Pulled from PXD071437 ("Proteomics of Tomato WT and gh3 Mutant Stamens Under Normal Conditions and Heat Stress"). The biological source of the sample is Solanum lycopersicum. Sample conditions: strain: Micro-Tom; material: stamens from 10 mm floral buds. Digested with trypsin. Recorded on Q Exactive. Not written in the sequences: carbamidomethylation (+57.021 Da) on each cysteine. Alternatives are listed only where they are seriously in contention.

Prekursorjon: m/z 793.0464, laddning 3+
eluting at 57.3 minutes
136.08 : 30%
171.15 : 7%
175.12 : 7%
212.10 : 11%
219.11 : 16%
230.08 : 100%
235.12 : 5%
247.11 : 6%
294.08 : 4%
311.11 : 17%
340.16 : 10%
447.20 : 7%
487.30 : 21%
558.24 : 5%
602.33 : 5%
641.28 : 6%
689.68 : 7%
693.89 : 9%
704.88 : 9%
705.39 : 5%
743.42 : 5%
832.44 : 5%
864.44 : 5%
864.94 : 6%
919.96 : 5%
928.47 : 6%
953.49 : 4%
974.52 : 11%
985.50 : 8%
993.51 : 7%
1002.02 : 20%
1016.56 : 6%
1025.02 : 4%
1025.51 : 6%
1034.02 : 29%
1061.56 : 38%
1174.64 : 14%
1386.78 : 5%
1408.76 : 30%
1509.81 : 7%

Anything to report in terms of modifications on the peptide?
Yes, the peptide bears oxidation on M2 and oxidation on M7.

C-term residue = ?
R = arginine.

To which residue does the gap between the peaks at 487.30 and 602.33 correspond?
The distance between the peaks is 115.03, which fits the residue mass of aspartate (D), 115.03.

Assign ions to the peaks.
175.12 = y1, 487.30 = y4, 602.33 = y5, 974.52 = y9, 1061.56 = y10, 1174.64 = y11, 1408.76 = y13, 704.88 = y13++, 1509.81 = y14, 864.44 = y16++, 928.47 = y17++, 985.50 = y18++, 1034.02 = y19++, 689.68 = y19+++, 311.11 = b2, 832.44 = y16-CH4SO++, 919.96 = y17-NH3++, 953.49 = y18-CH4SO++, 1002.02 = y19-CH4SO++, 1025.02 = y19-H2O++, 1025.51 = y19-NH3++, 247.11 = b2-CH4SO, 212.10 = int(PN), 235.12 = int(PH), 340.16 = int(PNQ), 558.24 = int(PNQAM(+15.99)), 136.08 = immonium Y, 864.94 = y16++ iso1

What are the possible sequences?
* YM(+15.99)PNQAM(+15.99)TPHISGTTIDAQLR (secure)